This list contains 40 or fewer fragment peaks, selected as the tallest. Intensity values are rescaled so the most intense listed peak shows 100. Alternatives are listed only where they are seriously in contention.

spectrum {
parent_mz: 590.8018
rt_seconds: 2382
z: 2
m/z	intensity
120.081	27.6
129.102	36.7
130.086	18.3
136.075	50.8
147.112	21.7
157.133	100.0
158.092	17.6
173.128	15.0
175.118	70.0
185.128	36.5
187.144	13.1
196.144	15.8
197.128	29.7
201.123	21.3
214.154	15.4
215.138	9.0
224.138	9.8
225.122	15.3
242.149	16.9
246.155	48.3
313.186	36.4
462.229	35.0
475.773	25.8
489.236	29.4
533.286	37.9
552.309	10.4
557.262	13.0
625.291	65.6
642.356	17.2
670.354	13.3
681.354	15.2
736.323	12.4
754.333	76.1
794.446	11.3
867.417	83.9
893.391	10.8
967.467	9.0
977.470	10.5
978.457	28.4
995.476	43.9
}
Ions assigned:
m/z 175.12: y1 +R
m/z 552.31: y4 +TYI
m/z 681.35: y5 +E
m/z 794.45: y6 +I
m/z 475.77: y7(2+) +R
m/z 533.29: y8(2+) +D
m/z 893.39: b7
m/z 158.09: y1-17
m/z 136.08: imm(Y)
ID: DDRIETYIR
Est. probability: 90%
Not ruled out: none
Modifications: none; Chemical formula: C50H81N15O18; Calculated monoisotopic mass: 1179.5884 Da; Backbone bonds with an ion: 7 of 8; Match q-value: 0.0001; Protein match: Piwi-like protein 2 (Piwil2, Q8CDG1); Position in protein: 644-652; Neutral mass: 1179.589 Da
Probably co-isolated: AIQLEYSEAR, charge 2, m/z 590.30; its peaks: b2 185.13, y2 246.16, b3 313.19, y4 462.23, y5 625.29, y6 754.33, y7 867.42, y8 995.48

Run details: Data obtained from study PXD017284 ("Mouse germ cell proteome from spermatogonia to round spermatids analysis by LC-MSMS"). The sample derives from Mus musculus. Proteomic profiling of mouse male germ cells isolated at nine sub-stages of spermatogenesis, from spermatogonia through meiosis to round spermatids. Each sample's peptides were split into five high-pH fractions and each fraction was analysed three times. The sample: material: male germ cells; fraction: fraction 1. Digested with trypsin. Fragmentation: HCD; instrument: Q Exactive HF.